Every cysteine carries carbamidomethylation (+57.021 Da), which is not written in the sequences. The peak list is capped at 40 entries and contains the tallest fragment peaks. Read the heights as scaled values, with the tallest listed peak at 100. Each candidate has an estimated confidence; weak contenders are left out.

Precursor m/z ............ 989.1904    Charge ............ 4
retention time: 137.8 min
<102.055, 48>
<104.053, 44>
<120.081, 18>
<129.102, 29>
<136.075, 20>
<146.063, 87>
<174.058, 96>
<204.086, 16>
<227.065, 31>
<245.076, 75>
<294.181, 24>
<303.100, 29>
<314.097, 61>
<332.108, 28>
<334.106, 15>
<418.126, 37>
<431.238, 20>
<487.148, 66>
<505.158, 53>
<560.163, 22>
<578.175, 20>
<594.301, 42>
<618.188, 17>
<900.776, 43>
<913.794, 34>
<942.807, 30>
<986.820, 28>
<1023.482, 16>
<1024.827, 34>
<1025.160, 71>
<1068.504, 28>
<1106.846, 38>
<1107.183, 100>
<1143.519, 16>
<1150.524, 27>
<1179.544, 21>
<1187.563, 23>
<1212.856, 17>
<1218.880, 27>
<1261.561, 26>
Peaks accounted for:
y2+ +FK	294.181
y3+ +H	431.238
y4+ +Y	594.301
y8+	1023.482
y22+++	913.794
y23+++ +S	942.807
y25+++ +DM	1024.827
y26+++ +M	1068.504
y27+++ +D	1106.846
y28+++ +M	1150.524
y29+++ +S	1179.544
b1+ +(+42.01)-M	174.058
b2+ +E	303.100
b3+ +D	418.126
b4+ +S	505.158
y1-H2O+	129.102
b4-H2O+	487.148
b5-H2O+	618.188
a1+	146.063
internal ED-H2O	227.065
internal ED	245.076
internal EDS-H2O	314.097
internal EDS	332.108
internal DSM	334.106
immonium E	102.055
immonium M	104.053
immonium F	120.081
immonium Y	136.075
y25+++ iso1	1025.160
y27+++ iso1	1107.183
Best match: (+42.01)-MEDSMDMDMSPLRPQNYLFGCELKADKDYHFK
Match confidence: good, 90%
Modified residues: acetylation on the N-terminus | Share of listed intensity explained: 84% | Source protein: Nucleophosmin (NPM1, P06748) | Position in protein: 1-32 | Taxon: Homo sapiens

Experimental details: Sampled organism(s): Homo sapiens. The digest was prepared with trypsin. Fragmentation method: HCD.